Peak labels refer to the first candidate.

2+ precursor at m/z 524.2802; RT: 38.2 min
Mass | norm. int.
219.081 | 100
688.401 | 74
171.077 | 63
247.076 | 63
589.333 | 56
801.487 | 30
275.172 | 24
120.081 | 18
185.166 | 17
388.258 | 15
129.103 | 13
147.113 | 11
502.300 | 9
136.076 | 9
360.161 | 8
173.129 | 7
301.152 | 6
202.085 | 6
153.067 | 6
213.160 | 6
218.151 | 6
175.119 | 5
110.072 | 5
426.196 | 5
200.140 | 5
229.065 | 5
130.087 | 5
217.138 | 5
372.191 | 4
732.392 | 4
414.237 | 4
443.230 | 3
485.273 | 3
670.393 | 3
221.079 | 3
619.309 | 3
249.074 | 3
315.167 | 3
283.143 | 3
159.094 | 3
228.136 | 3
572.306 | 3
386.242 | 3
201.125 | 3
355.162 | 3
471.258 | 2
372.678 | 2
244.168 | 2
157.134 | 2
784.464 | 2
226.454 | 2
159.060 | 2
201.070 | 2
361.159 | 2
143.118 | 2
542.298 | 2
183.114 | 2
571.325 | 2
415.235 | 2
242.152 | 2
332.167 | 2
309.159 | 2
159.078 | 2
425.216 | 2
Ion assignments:
147.113  y1+
218.151  y2+
275.172  y3+
388.258  y4+
502.300  y5+
589.333  y6+
688.401  y7+
801.487  y8+
247.076  b2+
360.161  b3+
129.103  y1-H2O+
130.087  y1-NH3+
200.140  y2-H2O+
201.125  y2-NH3+
485.273  y5-NH3+
571.325  y6-H2O+
572.306  y6-NH3+
670.393  y7-H2O+
784.464  y8-NH3+
229.065  b2-H2O+
219.081  a2+
332.167  a3+
185.166  int. IV-CO
202.085  int. SN
213.160  int. IV
228.136  int. NL
242.152  int. LGA
283.143  int. VSN-H2O
301.152  int. VSN
315.167  int. SNL
372.191  int. SNLG
414.237  int. IVSN
Candidate: DMIVSNLGAK (99%)
Modifications: none
Chemical formula: C44H78N12O15S
Theoretical neutral mass: 1046.5430 Da
Precursor error: +2.7 ppm
Share of listed intensity explained: 74%

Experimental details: Proteins were cut into peptides with trypsin. Acquired with HCD fragmentation.